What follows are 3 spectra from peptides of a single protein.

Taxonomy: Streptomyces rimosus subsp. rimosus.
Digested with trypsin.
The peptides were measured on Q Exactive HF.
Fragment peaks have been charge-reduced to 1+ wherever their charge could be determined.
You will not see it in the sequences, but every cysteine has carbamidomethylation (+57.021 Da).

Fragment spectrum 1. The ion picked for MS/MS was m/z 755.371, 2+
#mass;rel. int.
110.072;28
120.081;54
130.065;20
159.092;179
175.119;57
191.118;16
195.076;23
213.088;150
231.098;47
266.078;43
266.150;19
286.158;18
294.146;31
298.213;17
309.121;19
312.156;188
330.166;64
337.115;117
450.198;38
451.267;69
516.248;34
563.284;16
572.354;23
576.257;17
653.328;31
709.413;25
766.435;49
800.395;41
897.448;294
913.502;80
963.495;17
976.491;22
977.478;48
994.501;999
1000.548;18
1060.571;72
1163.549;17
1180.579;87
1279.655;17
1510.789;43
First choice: ETVWPPFSDYLR
Chance of being right: 0.99
Runners-up: -
Marked peaks: 175.119: y(1), 451.267: y(3), 653.328: y(5), 800.395: y(6), 897.448: y(7), 994.501: y(8), 1180.579: y(9), 1279.655: y(10), 231.098: b(2), 330.166: b(3), 516.248: b(4), 976.491: y(8)-18, 977.478: y(8)-17, 1163.549: y(9)-17, 213.088: b(2)-18, 312.156: b(3)-18, 286.158: int(VW), 120.081: immonium F, 159.092: immonium W

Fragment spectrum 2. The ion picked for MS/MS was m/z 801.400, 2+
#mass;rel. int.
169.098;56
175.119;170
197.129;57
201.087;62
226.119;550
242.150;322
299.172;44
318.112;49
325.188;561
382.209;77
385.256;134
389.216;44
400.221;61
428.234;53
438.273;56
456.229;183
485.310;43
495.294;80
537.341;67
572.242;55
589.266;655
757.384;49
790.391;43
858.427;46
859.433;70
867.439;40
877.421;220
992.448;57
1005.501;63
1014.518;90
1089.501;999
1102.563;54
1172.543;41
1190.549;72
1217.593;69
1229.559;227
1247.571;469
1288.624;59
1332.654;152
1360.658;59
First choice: GALLGTPDSCAAVVDR
Chance of being right: 0.99
Runners-up: -
Marked peaks: 175.119: y(1), 389.216: y(3), 790.391: y(7), 877.421: y(8), 992.448: y(9), 1089.501: y(10), 1190.549: y(11), 1247.571: y(12), 1360.658: y(13), 242.150: b(3), 1172.543: y(11)-18, 1229.559: y(12)-18, 495.294: b(6)-18

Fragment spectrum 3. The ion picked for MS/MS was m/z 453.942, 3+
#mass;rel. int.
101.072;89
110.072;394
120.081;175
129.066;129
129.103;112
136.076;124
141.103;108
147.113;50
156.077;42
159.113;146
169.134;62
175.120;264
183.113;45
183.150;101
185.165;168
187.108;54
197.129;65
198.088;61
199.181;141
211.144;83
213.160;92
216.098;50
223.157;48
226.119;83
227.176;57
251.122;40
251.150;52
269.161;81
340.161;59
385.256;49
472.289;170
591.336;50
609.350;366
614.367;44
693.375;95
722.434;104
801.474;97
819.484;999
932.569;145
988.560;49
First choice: AGSVILPLHSPIR
Chance of being right: 0.99
Runners-up: -
Marked peaks: 175.120: y(1), 385.256: y(3), 472.289: y(4), 609.350: y(5), 722.434: y(6), 819.484: y(7), 932.569: y(8), 129.066: b(2), 216.098: b(3), 591.336: y(5)-18, 801.474: y(7)-18, 198.088: b(3)-18, 101.072: a(2), 159.113: int(SV-28), 183.150: int(LP-28), 185.165: int(VI-28), 187.108: int(SV), 199.181: int(IL-28), 211.144: int(LP), 213.160: int(VI), 223.157: int(LH-28), 227.176: int(IL), 251.150: int(LH), 110.072: immonium H

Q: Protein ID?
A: Alkanal monooxygenase alpha chain (luxA3, A0ABY3ZED8).

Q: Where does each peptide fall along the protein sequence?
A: AGSVILPLHSPIR (69-81), ETVWPPFSDYLR (238-249), GALLGTPDSCAAVVDR (291-306).

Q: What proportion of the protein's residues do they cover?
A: Of the 343 residues in the protein, the peptides cover 41, or 12%.